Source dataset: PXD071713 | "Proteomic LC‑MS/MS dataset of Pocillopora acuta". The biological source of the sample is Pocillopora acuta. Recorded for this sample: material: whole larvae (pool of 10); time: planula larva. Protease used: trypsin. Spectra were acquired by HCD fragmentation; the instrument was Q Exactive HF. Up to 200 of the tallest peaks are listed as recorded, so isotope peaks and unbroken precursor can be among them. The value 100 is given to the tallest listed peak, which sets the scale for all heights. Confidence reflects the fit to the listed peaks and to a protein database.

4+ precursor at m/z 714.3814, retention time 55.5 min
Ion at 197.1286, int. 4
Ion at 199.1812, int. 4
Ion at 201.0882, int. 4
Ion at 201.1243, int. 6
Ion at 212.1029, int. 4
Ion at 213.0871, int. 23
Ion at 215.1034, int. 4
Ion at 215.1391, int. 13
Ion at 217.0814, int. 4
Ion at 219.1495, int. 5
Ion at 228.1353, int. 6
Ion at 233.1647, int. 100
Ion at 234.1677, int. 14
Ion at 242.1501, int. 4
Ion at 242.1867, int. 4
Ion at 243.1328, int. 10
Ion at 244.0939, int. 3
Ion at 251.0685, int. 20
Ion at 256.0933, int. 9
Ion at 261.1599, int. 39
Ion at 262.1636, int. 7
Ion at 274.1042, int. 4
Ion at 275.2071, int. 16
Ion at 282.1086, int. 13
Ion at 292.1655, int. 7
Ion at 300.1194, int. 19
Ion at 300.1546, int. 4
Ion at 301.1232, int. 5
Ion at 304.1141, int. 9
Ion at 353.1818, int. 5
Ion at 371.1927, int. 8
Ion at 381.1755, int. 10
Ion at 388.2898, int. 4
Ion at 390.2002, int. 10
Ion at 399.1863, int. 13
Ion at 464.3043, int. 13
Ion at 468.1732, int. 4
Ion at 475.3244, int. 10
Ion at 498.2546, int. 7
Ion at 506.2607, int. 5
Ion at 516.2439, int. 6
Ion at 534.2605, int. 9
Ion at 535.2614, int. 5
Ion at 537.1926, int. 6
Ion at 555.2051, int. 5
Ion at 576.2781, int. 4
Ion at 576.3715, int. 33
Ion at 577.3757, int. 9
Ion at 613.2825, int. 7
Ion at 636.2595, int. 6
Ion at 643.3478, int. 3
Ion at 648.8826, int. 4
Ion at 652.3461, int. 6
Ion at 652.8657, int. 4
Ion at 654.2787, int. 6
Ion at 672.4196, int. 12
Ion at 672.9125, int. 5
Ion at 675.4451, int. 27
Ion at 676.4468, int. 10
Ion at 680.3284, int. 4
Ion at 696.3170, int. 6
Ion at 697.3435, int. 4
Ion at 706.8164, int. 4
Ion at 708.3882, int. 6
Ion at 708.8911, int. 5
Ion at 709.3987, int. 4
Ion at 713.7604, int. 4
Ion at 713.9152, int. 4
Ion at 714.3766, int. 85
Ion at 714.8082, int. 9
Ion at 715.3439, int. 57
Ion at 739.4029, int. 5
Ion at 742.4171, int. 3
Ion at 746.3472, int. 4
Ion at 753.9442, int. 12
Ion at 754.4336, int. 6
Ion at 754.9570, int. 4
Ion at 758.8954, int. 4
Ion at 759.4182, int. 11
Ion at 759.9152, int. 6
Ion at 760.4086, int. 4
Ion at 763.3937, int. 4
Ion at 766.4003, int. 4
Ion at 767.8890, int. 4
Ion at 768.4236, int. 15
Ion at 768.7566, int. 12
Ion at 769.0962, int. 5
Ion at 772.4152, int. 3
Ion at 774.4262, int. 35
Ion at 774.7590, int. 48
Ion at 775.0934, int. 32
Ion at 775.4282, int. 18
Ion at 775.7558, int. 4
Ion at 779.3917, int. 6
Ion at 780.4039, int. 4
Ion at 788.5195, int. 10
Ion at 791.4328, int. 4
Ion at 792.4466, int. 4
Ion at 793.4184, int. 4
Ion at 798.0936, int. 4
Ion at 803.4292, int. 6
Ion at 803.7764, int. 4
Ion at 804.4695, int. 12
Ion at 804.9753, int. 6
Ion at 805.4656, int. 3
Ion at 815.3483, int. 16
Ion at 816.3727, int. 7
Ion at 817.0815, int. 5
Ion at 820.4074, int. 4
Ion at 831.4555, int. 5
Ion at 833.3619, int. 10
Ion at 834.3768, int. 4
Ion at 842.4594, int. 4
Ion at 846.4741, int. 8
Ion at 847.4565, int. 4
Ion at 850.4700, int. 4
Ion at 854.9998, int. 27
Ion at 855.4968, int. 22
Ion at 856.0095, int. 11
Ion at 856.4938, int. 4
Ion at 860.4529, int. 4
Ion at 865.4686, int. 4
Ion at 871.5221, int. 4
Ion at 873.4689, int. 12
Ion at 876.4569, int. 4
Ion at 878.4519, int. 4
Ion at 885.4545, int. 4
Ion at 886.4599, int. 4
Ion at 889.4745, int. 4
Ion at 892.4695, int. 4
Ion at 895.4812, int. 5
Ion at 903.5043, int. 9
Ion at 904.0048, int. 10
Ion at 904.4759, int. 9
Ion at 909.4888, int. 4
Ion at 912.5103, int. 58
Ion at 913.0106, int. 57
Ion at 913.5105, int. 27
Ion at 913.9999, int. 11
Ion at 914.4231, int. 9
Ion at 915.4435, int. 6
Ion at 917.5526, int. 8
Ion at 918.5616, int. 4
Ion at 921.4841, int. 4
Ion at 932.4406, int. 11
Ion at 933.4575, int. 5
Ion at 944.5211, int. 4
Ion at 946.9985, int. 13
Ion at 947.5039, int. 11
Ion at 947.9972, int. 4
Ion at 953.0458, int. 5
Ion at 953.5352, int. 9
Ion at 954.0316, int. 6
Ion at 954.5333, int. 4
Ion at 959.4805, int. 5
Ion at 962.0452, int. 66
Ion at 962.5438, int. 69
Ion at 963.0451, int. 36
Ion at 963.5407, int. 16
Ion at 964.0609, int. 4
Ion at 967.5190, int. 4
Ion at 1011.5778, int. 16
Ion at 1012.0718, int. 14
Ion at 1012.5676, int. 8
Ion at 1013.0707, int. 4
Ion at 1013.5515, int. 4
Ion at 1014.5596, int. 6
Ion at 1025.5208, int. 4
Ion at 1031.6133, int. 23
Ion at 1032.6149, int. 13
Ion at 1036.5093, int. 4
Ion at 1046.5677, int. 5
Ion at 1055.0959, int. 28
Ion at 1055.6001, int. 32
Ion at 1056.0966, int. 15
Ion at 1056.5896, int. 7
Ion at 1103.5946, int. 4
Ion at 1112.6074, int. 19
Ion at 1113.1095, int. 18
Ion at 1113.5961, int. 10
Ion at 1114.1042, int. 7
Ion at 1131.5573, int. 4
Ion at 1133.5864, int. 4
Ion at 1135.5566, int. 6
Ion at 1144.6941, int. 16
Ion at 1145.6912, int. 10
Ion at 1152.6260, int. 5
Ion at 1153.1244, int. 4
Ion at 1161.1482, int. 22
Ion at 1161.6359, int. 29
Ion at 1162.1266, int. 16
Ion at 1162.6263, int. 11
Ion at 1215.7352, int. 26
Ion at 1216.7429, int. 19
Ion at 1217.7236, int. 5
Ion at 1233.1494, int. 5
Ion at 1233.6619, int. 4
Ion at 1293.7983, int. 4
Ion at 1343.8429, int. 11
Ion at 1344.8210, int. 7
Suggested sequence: FLEGSPDSVVDTTYKALNELVTSIKK (very strong, 99%)
Mods: none | Precursor error: -1.6 ppm | Matched intensity: 66% | Precursor neutral mass: 2853.496 Da
Explained peaks: 275.21 -> y2 +KK, 388.29 -> y3 +I, 475.32 -> y4 +S, 576.37 -> y5 +T, 675.45 -> y6 +V, 788.52 -> y7 +L, 917.55 -> y8 +E, 1031.61 -> y9 +N, 1144.69 -> y10 +L, 1215.74 -> y11 +A, 1343.84 -> y12 +K, 672.42 -> y12++, 753.94 -> y13++ +Y, 804.47 -> y14++ +T, 855.00 -> y15++ +T, 912.51 -> y16++ +D, 962.05 -> y17++ +V, 1011.58 -> y18++ +V, 1055.10 -> y19++ +S, 1112.61 -> y20++ +D, 1161.15 -> y21++ +P, 774.43 -> y21+++, 803.43 -> y22+++ +S, 1233.15 -> y23++ +G, 865.47 -> y24+++ +E, 261.16 -> b2 +FL, 390.20 -> b3 +E, 534.26 -> b5 +GS, 746.35 -> b7 +PD, 833.36 -> b8 +S, 932.44 -> b9 +V, 820.41 -> b15++, 846.47 -> y15-NH3++, 903.50 -> y16-H2O++, 953.05 -> y17-H2O++, 953.54 -> y17-NH3++, 1046.57 -> y19-NH3++, 1103.59 -> y20-H2O++, 1152.63 -> y21-NH3++, 516.24 -> b5-H2O, 815.35 -> b8-H2O, 914.42 -> b9-H2O, 1131.56 -> b21-NH3++, 233.16 -> a2, 506.26 -> a5, 201.12 -> VT internal, 213.09 -> PD internal, 215.10 -> VD internal, 215.14 -> LE-CO internal, 217.08 -> DT internal, 228.14 -> LN internal, 242.19 -> IK internal, 243.13 -> LE internal, 244.09 -> NE internal, 256.09 -> EGS-H2O internal, 274.10 -> EGS internal, 282.11 -> SPD-H2O internal, 292.17 -> YK internal, 300.12 -> SPD internal, 300.15 -> LEG internal, 399.19 -> PDSV internal, 498.25 -> PDSVV internal, 613.28 -> PDSVVD internal, 234.17 -> a2 13C, 262.16 -> b2 13C, 301.12 -> SPD internal 13C, 535.26 -> b5 13C, 577.38 -> y5 13C, 676.45 -> y6 13C, 774.76 -> y21+++ 13C, 775.09 -> y21+++ 13C2, 775.43 -> y21+++ 13C3, 804.98 -> y14++ 13C, 855.50 -> y15++ 13C, 904.00 -> y16-H2O++ 13C, 913.01 -> y16++ 13C, 913.51 -> y16++ 13C2, 918.56 -> y8 13C, 954.03 -> y17-NH3++ 13C, 954.53 -> y17-NH3++ 13C2, 962.54 -> y17++ 13C, 963.05 -> y17++ 13C2, 963.54 -> y17++ 13C3, 1012.07 -> y18++ 13C, 1012.57 -> y18++ 13C2, 1013.07 -> y18++ 13C3, 1032.61 -> y9 13C, 1055.60 -> y19++ 13C, 1056.10 -> y19++ 13C2, 1056.59 -> y19++ 13C3, 1113.11 -> y20++ 13C, 1145.69 -> y10 13C, 1153.12 -> y21-NH3++ 13C, 1216.74 -> y11 13C, 1233.66 -> y23++ 13C